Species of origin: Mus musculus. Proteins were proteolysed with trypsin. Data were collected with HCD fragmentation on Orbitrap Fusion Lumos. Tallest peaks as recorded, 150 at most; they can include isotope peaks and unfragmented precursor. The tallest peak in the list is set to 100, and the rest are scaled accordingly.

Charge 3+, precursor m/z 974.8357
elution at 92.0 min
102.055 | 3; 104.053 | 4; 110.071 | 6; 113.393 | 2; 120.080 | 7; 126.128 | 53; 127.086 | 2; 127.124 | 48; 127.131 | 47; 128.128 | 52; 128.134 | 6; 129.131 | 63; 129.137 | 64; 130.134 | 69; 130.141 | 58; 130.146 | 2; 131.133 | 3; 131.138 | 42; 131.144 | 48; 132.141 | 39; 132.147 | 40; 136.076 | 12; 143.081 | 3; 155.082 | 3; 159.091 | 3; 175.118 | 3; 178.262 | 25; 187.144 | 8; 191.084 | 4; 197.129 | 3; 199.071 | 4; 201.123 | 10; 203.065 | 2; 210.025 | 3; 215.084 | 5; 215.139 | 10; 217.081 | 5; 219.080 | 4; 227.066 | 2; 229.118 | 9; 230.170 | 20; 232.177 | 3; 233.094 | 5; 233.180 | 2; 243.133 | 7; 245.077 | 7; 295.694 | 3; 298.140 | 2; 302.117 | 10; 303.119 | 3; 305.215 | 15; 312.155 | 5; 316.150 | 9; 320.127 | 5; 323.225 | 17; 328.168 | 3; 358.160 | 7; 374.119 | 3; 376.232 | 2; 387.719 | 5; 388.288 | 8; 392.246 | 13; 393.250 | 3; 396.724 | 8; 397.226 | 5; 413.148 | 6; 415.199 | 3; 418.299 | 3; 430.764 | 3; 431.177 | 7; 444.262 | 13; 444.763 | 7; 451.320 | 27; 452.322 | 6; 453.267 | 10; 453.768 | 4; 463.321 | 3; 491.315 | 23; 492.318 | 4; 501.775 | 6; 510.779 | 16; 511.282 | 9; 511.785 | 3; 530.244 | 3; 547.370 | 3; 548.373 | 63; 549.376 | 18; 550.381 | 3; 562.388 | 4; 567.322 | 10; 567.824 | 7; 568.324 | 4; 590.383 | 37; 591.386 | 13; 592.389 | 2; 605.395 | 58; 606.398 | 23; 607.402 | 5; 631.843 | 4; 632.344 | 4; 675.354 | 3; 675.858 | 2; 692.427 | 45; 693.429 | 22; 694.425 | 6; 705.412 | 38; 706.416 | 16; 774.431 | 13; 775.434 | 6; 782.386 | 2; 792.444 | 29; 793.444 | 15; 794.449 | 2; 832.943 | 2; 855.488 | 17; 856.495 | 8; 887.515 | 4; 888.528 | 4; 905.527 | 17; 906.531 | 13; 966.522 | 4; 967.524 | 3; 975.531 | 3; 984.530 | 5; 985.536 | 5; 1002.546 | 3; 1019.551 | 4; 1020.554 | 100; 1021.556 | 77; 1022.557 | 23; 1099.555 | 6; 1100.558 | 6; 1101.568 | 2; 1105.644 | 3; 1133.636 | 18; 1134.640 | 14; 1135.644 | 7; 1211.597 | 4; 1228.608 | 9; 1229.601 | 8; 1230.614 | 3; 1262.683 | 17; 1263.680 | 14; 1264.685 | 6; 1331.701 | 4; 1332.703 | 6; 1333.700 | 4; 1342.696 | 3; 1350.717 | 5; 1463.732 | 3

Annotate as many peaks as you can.
451.320 (y1+) | 548.373 (y2+) | 605.395 (y3+) | 692.427 (y4+) | 855.488 (y5+) | 984.530 (y6+) | 1099.555 (y7+) | 1228.608 (y8+) | 392.246 (b1+) | 491.315 (b2+) | 590.383 (b3+) | 705.412 (b4+) | 792.444 (b5+) | 905.527 (b6+) | 1020.554 (b7+) | 1133.636 (b8+) | 1262.683 (b9+) | 966.522 (y6-H2O+) | 774.431 (b5-H2O+) | 887.515 (b6-H2O+) | 1002.546 (b7-H2O+) | 1331.701 (b10-H2O+) | 463.321 (a2+) | 562.388 (a3+) | 1105.644 (a8+) | 127.086 (internal GP-CO) | 155.082 (internal GP) | 187.144 (internal TI-CO) | 191.084 (internal SM-CO) | 197.129 (internal TI-H2O) | 199.071 (internal ES-H2O) | 201.123 (internal SL) | 203.065 (internal DS) | 215.084 (internal MT-H2O) | 215.139 (internal TI) | 217.081 (internal ES) | 219.080 (internal SM) | 227.066 (internal ED-H2O) | 229.118 (internal LD) | 233.094 (internal MT) | 243.133 (internal IE) | 245.077 (internal ED) | 298.140 (internal DSL-H2O) | 302.117 (internal SMT-H2O) | 316.150 (internal DSL) | 320.127 (internal SMT) | 358.160 (internal DIE) | 374.119 (internal EDE) | 431.177 (internal DSLD) | 102.055 (immonium E) | 104.053 (immonium M) | 136.076 (immonium Y) | 305.215 (tag ion) | 126.128 (reporter) | 127.124 (reporter) | 127.131 (reporter) | 128.128 (reporter) | 128.134 (reporter) | 129.131 (reporter) | 129.137 (reporter) | 130.134 (reporter) | 130.141 (reporter) | 130.146 (reporter) | 131.133 (reporter) | 131.138 (reporter) | 131.144 (reporter) | 132.141 (reporter) | 132.147 (reporter) | 303.119 (internal SMT-H2O iso1) | 393.250 (b1+ iso1) | 452.322 (y1+ iso1) | 492.318 (b2+ iso1) | 549.376 (y2+ iso1) | 550.381 (y2+ iso2) | 591.386 (b3+ iso1) | 592.389 (b3+ iso2) | 606.398 (y3+ iso1) | 607.402 (y3+ iso2) | 693.429 (y4+ iso1) | 706.416 (b4+ iso1) | 775.434 (b5-H2O+ iso1) | 793.444 (b5+ iso1) | 794.449 (b5+ iso2) | 856.495 (y5+ iso1) | 906.531 (b6+ iso1) | 967.524 (y6-H2O+ iso1) | 985.536 (y6+ iso1) | 1021.556 (b7+ iso1) | 1022.557 (b7+ iso2) | 1100.558 (y7+ iso1) | 1101.568 (y7+ iso2) | 1134.640 (b8+ iso1) | 1135.644 (b8+ iso2) | 1229.601 (y8+ iso1) | 1230.614 (y8+ iso2) | 1263.680 (b9+ iso1) | 1264.685 (b9+ iso2) | 1332.703 (b10-H2O+ iso1) | 1333.700 (b10-H2O+ iso2)

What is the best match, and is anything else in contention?
(tmtpro)-SVVDSLDIESMTIEDEYSGPK(tmtpro)
Probability: 99%

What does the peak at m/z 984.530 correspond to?
You are looking at y6+ at m/z 984.530, which corresponds to the last 6 residues (EYSGPK), charge 1+.